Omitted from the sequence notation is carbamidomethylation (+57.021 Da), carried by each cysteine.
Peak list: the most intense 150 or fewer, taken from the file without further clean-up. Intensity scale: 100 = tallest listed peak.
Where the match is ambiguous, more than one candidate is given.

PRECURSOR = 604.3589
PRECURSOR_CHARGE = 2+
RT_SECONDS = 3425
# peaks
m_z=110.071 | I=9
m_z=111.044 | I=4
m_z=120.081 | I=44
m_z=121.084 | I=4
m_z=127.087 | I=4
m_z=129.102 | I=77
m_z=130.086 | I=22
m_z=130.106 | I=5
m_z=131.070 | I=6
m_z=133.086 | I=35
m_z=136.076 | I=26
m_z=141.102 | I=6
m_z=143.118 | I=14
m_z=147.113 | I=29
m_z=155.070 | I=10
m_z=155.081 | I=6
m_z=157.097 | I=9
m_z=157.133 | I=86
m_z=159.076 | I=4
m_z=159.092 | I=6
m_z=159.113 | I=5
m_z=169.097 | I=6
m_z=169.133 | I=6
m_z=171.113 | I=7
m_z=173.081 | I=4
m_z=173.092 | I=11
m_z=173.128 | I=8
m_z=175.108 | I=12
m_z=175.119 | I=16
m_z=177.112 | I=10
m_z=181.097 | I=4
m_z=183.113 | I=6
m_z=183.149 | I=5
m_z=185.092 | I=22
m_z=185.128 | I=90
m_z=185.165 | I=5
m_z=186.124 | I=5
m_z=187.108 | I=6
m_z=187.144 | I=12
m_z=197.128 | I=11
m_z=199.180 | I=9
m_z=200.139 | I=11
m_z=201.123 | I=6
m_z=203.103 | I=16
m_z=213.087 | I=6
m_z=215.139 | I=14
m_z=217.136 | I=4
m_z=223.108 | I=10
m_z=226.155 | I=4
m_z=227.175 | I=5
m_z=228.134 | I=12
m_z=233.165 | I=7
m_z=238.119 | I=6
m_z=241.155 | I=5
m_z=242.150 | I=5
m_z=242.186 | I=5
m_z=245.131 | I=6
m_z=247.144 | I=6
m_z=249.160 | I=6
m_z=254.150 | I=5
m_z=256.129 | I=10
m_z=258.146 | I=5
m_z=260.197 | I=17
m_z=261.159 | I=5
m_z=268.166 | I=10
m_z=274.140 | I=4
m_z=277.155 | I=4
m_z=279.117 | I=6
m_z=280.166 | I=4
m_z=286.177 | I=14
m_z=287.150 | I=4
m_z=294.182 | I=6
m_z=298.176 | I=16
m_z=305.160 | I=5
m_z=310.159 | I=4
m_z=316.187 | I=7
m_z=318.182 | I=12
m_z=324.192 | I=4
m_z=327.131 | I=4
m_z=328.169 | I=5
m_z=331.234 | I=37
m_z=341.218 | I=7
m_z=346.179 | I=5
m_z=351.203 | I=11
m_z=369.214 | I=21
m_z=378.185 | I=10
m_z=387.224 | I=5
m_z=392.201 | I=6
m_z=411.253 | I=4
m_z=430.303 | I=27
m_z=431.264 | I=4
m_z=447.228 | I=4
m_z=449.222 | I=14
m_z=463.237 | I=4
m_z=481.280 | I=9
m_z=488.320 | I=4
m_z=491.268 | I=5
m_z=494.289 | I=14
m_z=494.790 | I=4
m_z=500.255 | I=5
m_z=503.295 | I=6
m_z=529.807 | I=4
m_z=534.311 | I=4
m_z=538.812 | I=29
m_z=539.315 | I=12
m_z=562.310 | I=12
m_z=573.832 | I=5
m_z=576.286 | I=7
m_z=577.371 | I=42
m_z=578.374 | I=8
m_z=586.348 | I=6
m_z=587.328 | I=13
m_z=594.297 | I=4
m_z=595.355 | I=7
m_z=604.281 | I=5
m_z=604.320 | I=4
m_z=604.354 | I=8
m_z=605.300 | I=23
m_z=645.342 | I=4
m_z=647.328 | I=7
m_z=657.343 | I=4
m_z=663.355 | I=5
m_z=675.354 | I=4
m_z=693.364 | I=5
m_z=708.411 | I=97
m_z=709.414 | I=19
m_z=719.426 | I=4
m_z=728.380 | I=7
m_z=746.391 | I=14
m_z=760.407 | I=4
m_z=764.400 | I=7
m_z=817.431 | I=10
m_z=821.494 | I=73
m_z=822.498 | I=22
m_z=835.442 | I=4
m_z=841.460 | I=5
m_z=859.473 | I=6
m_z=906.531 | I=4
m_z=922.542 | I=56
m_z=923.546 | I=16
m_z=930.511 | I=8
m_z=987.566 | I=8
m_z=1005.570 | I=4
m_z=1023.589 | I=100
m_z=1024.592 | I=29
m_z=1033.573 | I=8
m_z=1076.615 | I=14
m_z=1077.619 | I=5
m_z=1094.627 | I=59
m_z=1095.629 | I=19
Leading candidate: IATTLMFVALK
Est. probability: 99%
Modified residues: none
Chemical formula: C57H98N12O14S
Calculated monoisotopic mass: 1206.7046 Da
Bond coverage: 10 of 10
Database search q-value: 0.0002
Protein match: THO complex subunit 5 (thoc5, Q9W1F4)
Observed mass: 1206.703 Da
Labelled peaks: 120.08: immonium F | 121.08: immonium F isotope | 129.10: y1-H2O | 130.09: y1-NH3 | 130.11: y1-H2O isotope | 143.12: int. VA-CO | 147.11: y1 | 155.08: int. AT-H2O | 157.13: a2 | 171.11: int. VA | 173.09: int. AT | 175.11: int. TT-CO | 185.09: int. TT-H2O | 185.13: b2 | 187.14: int. TL-CO | 197.13: int. TL-H2O | 203.10: int. TT | 215.14: int. TL | 217.14: int. LM-CO | 242.19: y2-H2O | 245.13: int. LM | 247.14: int. FV | 256.13: int. ATT-H2O | 260.20: y2 | 268.17: b3-H2O | 274.14: int. ATT | 279.12: int. MF | 286.18: b3 | 298.18: int. TTL-H2O | 316.19: int. TTL | 318.18: int. FVA | 328.17: int. TLM-H2O | 331.23: y3 | 346.18: int. TLM | 369.21: b4-H2O | 378.19: int. MFV | 387.22: b4 | 392.20: int. LMF | 411.25: y7^2 | 430.30: y4 | 431.26: int. FVAL | 447.23: int. TTLM | 449.22: int. MFVA | 491.27: int. LMFV | 503.30: y9-H2O^2 | 538.81: y10-H2O^2 | 539.32: y10-H2O^2 isotope | 577.37: y5 | 578.37: y5 isotope | 595.36: p-H2O^2 | 708.41: y6 | 709.41: y6 isotope | 760.41: b7-H2O | 821.49: y7 | 822.50: y7 isotope | 859.47: b8-H2O | 922.54: y8 | 923.55: y8 isotope | 930.51: b9-H2O | 1005.57: y9-H2O | 1023.59: y9 | 1024.59: y9 isotope | 1076.62: y10-H2O | 1077.62: y10-H2O isotope | 1094.63: y10 | 1095.63: y10 isotope

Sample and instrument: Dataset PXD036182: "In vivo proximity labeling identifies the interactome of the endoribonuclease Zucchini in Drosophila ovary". Organism of origin: Drosophila melanogaster. TurboID proximity labeling in Drosophila ovaries was used to map the proximal proteome of the piRNA biogenesis endoribonuclease Zucchini (Zuc). Biotinylated peptides from ovaries expressing Zuc-TurboID were compared with a control TurboID construct, here a nuclear export signal (NES) TurboID. Proteins were subjected to digestion with trypsin. Fragmentation: HCD; instrument: Orbitrap Eclipse.